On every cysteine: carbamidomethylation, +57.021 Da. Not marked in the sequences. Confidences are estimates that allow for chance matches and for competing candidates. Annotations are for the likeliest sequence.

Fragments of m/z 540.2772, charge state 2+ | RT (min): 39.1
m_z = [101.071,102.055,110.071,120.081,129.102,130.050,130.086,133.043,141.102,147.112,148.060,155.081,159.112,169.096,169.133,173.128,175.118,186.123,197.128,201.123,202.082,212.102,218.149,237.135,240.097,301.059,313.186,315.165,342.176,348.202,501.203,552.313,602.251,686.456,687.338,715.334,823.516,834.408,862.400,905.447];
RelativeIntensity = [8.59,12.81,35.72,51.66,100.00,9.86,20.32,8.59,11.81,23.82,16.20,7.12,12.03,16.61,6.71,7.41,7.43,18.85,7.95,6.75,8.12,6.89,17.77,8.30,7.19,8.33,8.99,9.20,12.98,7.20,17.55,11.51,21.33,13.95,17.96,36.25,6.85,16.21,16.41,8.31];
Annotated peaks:
- 147.112: y1
- 218.149: y2
- 501.203: b5
- 602.251: b6
- 715.334: b7
- 862.400: b8
- 129.102: y1-H2O
- 130.086: y1-NH3
- 201.123: y2-NH3
- 687.338: a7
- 834.408: a8
- 120.081: imm F
Sequences that fit: {"RGGDDTLFAK": 0.99}
Formula: C46H74N14O16; Calculated mass: 1078.5407 Da; Matched intensity: 53%; Bonds covered: 5 of 9; Neutral mass: 1078.540 Da

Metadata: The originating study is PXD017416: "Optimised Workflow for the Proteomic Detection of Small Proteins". Sample from Bacillus subtilis subsp. subtilis str. 168. Sample conditions: strain: 168 trp+; material: cells (intracellular proteins); extract: Lys-C digest; method: Q Exactive, HCD. Which fragmentation method? HCD.